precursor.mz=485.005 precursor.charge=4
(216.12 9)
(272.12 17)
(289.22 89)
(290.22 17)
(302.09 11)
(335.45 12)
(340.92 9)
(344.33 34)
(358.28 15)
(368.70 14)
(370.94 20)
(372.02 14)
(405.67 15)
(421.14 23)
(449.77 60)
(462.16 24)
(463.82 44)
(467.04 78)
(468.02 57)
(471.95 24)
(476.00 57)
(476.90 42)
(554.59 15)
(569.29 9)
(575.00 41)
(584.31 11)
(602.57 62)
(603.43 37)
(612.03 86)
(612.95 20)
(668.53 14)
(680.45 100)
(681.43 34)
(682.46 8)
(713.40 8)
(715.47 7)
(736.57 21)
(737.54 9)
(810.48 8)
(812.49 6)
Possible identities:
1) SQKEEIS[Formyl]DQKPIEHIK (prob. 0.30)
2) SQKEEISDQK[Formyl]PIEHIK (prob. 0.10)
Positional isomers that this scan does not fully resolve.
Neutral mass: 1935.991 Da
Interpreted peaks for the first candidate: y_10(2+) = 612.03; b_5 = 602.57; y_14(3+) = 575.00; b_3 = 344.33; y_6 = 736.57; y_9(2+) = 554.59; b_6(2+) = 358.28; y_11(2+) = 668.53; b_5-H2O = 584.31; b_5(2+) = 302.09; y_6 isotope = 737.54; b_2 = 216.12; b_6 = 715.47; b_7-H2O = 812.49

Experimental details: The material is from Saccharomyces cerevisiae. The sample: material: Snf2-GFP affinity purification; extract: GFP nanobody pull-down, in-gel trypsin digest. Digested with trypsin. Tandem mass spectra were obtained on Orbitrap Fusion. Fragment m/z values are accurate only to about 0.5.